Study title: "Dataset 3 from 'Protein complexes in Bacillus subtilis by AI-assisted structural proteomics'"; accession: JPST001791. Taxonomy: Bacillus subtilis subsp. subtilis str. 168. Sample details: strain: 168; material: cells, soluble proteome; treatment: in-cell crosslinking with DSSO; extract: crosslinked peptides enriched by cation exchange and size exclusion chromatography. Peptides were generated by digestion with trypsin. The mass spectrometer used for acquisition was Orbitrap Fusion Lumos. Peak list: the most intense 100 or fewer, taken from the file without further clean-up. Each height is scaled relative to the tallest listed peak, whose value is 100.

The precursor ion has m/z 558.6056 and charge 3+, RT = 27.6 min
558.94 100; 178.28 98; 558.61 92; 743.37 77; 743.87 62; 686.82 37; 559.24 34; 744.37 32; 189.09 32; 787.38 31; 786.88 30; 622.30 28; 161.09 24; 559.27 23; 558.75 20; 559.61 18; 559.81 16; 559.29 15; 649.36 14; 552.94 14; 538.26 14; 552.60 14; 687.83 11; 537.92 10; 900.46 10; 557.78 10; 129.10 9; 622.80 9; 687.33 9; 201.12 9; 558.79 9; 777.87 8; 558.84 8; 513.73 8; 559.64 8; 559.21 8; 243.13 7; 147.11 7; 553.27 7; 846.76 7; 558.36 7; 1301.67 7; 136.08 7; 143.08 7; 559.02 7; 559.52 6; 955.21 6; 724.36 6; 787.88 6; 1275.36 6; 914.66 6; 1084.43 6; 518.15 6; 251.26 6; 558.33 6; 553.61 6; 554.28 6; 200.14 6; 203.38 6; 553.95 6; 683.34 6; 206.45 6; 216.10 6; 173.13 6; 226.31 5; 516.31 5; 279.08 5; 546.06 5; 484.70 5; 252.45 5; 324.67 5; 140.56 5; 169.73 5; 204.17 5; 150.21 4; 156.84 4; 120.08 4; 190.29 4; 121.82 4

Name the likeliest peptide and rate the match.
TSLEEVDHNPYLEK [99%]

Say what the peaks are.
y(1)	147.11
y(5)	649.36
y(7)	900.46
y(10)++	622.30
y(11)++	686.82
y(12)++	743.37
y(13)++	786.88
b(2)	189.09
y(1)-H2O	129.10
y(13)-H2O++	777.87
a(2)	161.09
precursor-H2O+++	552.60
precursor+++	558.61
internal SL-CO	173.13
internal SL	201.12
internal LE	243.13
immonium Y	136.08
precursor-H2O+++ isotope	552.94
precursor-H2O+++ 2nd isotope	553.27
precursor-H2O+++ 3rd isotope	553.61
y(10)++ isotope	622.80
y(11)++ isotope	687.33
y(11)++ 2nd isotope	687.83
y(12)++ isotope	743.87
y(12)++ 2nd isotope	744.37
y(13)++ isotope	787.38
y(13)++ 2nd isotope	787.88